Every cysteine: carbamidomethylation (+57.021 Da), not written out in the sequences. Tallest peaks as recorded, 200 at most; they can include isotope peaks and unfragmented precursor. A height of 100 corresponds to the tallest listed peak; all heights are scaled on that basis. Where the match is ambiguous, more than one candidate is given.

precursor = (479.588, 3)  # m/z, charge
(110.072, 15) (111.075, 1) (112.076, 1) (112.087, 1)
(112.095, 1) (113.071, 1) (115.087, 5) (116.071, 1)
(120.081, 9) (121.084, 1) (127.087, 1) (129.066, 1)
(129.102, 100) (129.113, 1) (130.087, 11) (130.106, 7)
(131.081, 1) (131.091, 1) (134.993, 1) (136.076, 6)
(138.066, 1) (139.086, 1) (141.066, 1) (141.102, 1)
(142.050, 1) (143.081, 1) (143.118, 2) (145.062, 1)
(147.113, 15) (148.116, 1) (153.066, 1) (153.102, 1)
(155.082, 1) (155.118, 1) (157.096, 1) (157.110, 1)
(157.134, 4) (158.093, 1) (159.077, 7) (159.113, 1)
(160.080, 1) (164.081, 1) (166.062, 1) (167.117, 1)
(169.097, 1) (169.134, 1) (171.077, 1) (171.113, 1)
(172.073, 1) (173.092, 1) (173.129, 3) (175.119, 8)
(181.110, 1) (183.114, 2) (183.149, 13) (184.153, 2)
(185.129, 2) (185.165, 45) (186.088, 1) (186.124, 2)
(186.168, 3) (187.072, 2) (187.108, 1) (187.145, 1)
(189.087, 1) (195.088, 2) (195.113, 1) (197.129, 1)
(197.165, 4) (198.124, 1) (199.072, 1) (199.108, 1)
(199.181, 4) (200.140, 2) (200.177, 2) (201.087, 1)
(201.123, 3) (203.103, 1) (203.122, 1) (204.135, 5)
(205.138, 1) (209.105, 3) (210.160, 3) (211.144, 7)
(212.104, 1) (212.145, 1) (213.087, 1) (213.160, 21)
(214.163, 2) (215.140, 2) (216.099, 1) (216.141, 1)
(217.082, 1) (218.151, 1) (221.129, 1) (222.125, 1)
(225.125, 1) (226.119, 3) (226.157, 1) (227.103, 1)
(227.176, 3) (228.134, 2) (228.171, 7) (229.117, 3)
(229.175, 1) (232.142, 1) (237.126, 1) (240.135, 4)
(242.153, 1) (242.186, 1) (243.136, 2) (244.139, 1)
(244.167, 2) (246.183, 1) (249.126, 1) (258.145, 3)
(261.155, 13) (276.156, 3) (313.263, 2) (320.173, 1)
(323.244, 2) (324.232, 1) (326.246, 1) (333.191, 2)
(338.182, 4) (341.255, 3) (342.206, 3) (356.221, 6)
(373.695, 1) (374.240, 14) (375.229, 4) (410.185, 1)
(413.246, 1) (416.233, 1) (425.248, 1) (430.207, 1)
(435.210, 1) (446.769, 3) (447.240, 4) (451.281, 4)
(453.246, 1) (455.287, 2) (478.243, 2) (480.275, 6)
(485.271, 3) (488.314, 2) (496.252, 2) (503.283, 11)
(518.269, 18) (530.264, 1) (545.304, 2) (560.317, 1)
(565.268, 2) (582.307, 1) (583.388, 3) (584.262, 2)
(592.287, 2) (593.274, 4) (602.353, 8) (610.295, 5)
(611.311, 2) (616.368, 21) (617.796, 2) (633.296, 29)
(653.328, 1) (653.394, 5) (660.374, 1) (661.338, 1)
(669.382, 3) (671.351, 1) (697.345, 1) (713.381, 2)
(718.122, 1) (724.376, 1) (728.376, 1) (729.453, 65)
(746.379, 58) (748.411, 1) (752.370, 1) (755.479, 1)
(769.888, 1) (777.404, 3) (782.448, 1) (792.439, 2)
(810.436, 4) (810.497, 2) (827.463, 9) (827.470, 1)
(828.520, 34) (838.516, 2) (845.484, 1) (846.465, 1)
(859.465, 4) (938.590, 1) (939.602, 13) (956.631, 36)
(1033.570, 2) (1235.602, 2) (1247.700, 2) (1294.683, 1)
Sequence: SIHGTNPQNLVEK (high, 90%)
Mods: none
Monoisotopic mass: 1435.7419 Da
Intensity explained: 23%
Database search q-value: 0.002
Neutral mass: 1435.742 Da
Order not shown by the fragments: S1-I2, G4-T5, P7-Q8, N9-V11
Labelled peaks: y1-H2O (129.102), y1 (147.113), Imm-H (110.072), y1-NH3 (130.087), y7 (827.463), y5 (602.353), y1-H2O+i (130.106), b6 (610.295), b3 (338.182), y7-NH3 (810.436), b6-NH3 (593.274), y2-H2O (258.145), b2 (201.123), y2 (276.156), a2 (173.129), b5 (496.252), b6-H2O (592.287), y6-NH3 (713.381), b2-H2O (183.114), b3-H2O (320.173), y1+i (148.116), Imm-H+i (111.075), y1-NH3+i (131.091)

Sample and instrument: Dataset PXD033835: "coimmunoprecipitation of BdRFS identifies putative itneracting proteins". Material from Brachypodium distachyon was analysed. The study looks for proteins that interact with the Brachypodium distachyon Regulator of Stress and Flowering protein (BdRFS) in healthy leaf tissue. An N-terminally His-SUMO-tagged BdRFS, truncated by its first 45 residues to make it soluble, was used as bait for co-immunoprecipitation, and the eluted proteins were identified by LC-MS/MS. The sample: material: leaf; health: healthy; extract: co-immunoprecipitation eluate, in-gel trypsin digest. Proteins were proteolysed with trypsin. Acquisition instrument: Q Exactive HF. Fragment peaks have been charge-reduced to 1+ wherever their charge could be determined.